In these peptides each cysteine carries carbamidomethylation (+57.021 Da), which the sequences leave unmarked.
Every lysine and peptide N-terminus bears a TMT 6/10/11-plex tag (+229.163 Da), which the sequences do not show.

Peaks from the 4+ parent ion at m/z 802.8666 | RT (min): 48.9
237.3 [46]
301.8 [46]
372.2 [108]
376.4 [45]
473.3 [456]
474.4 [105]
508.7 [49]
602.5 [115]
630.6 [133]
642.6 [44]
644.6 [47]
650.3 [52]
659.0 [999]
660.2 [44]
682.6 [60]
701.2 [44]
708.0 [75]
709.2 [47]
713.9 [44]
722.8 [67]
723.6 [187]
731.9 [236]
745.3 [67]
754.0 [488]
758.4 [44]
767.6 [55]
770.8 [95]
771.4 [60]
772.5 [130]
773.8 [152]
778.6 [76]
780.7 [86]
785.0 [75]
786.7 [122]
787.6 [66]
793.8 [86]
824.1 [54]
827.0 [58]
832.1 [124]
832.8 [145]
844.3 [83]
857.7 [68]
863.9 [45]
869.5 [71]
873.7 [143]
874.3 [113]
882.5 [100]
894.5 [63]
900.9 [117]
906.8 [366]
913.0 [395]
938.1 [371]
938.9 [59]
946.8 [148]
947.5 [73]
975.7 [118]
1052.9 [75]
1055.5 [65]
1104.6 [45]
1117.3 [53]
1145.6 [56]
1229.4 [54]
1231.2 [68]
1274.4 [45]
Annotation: [(376.4, "y1"), (473.3, "y2"), (237.3, "y2^2"), (602.5, "y3"), (301.8, "y3^2"), (832.8, "y5"), (947.5, "y6"), (630.6, "y10^2"), (659.0, "y11^2"), (723.6, "y12^2"), (874.3, "y15^2"), (372.2, "b2"), (772.5, "b6"), (832.1, "b15^2"), (882.5, "b16^2"), (946.8, "b17^2"), (975.7, "b18^2"), (1145.6, "y9-NH3"), (938.1, "b17-H2O^2"), (474.4, "y2 isotope")]
Match: AAPSSEGDSCDGVEATEGPGSADTEEPK
Reliability: 0.90
Other contenders: nothing close
Calculated monoisotopic mass: 3207.4403 Da; Explained intensity: 46%; Bonds covered: 12 of 27; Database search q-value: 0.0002; From protein: Homeobox protein cut-like 1 (CUX1, P39880); Species: Homo sapiens; Stretches of unproven order: A1-A2, P3-E6, G7-V13, E14-A15, P19-A22, T24-E25

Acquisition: The sample was obtained from Homo sapiens. The sample: fraction: 2. Peptides were produced with trypsin as the protease. Mass spectrometer: Orbitrap Fusion Lumos. Fragmentation method: CID. Fragment m/z values are accurate only to about 0.5.